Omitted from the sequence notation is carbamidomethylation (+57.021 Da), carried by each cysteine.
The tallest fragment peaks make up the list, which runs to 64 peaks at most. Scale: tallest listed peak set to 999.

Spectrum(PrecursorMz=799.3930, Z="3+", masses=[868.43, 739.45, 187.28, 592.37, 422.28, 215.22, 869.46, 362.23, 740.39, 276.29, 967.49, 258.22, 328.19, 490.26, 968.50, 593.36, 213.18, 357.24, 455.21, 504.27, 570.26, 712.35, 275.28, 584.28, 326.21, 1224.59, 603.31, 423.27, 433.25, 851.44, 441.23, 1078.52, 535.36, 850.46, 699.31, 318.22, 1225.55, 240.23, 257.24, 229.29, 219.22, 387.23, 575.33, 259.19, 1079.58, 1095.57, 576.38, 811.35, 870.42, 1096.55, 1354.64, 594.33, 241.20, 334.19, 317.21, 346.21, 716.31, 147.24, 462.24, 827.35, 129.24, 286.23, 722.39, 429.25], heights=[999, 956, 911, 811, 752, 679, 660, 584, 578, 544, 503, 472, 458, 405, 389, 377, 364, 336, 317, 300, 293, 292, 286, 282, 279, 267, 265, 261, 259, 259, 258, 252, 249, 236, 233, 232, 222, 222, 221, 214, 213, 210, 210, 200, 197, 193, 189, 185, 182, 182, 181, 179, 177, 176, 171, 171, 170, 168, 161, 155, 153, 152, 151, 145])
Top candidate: DVFAGIDPDLEEQVEFGLFQK - 99%
Modifications: none; Formula: C110H162N24O36; Share of listed intensity explained: 63%; Precursor neutral mass: 2395.157 Da
Peak labels: 147.24 is y1, 187.28 is a2, 215.22 is b2, 257.24 is y2-H2O, 258.22 is y2-NH3, 275.28 is y2, 334.19 is a3, 362.23 is b3, 422.28 is y3, 423.27 is y3 isotope, 433.25 is b4, 462.24 is a5, 490.26 is b5, 535.36 is y4, 575.33 is y5-NH3 or a6, 592.37 is y5, 593.36 is y5 isotope, 603.31 is b6, 722.39 is y6-NH3, 739.45 is y6, 740.39 is y6 isotope, 850.46 is y7-H2O, 851.44 is y7-NH3, 868.43 is y7, 869.46 is y7 isotope, 967.49 is y8, 968.50 is y8 isotope, 1078.52 is y9-NH3, 1079.58 is y9-NH3 isotope, 1095.57 is y9, 1224.59 is y10, 1225.55 is y10 isotope

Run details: Organism: Trichodesmium erythraeum IMS101. Sample conditions: strain: IMS101. Digestion of the proteins employed trypsin. Note that the instrument was Orbitrap Fusion. The fragment scans are low resolution (about ±0.5 m/z).